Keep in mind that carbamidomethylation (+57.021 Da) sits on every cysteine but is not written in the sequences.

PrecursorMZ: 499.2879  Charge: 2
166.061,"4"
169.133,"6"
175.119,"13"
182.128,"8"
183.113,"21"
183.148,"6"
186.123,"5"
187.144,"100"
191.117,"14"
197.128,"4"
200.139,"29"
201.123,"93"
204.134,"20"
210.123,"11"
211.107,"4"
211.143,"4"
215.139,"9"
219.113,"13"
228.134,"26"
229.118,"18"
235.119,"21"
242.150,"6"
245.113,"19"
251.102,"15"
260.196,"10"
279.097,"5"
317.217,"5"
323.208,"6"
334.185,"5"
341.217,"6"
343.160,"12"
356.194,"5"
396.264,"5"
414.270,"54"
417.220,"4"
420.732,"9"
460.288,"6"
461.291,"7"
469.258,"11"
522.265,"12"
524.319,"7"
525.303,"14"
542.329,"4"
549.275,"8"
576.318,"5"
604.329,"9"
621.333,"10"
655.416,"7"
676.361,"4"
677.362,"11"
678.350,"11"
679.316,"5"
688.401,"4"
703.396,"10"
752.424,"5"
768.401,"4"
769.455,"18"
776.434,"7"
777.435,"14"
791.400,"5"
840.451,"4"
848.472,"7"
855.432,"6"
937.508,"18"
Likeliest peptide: DLNLQPLGK
Confidence: confident
Elemental formula: C44H76N12O14
Calculated monoisotopic mass: 996.5604 Da
Error: +0.9 ppm
Matched intensity: 33%
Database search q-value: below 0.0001
From protein: DNA-binding protein HU, putative (SPO2612, Q5LQ84)
Residues whose order the peaks leave open: D1-L2, G8-K9
Ion assignments: 201.123 -> a2 | 414.270 -> y4 | 204.134 -> y2 | 229.118 -> b2 | 769.455 -> y7 | 525.303 -> y5-NH3 | 343.160 -> b3 | 655.416 -> y6 | 776.434 -> b7-H2O | 341.217 -> internal LNL | 186.123 -> y2-H2O | 317.217 -> y3 | 356.194 -> internal NLQ | 752.424 -> y7-NH3 | 542.329 -> y5 | 211.107 -> b2-H2O
Probably co-isolated: TIQVIPHVTNEIK/3 at m/z 497.96, with 215.139 -> b2 | 260.196 -> y2 | 604.329 -> y5 | 703.396 -> y6 | 840.451 -> y7 | 937.508 -> y8

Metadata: The study covers Alteromonas macleodii and Ruegeria pomeroyi DSS-3. Sample conditions: strain: DSS-3; material: cells; medium: acetate. Protease for the digest: trypsin. Acquisition was done on Orbitrap Fusion.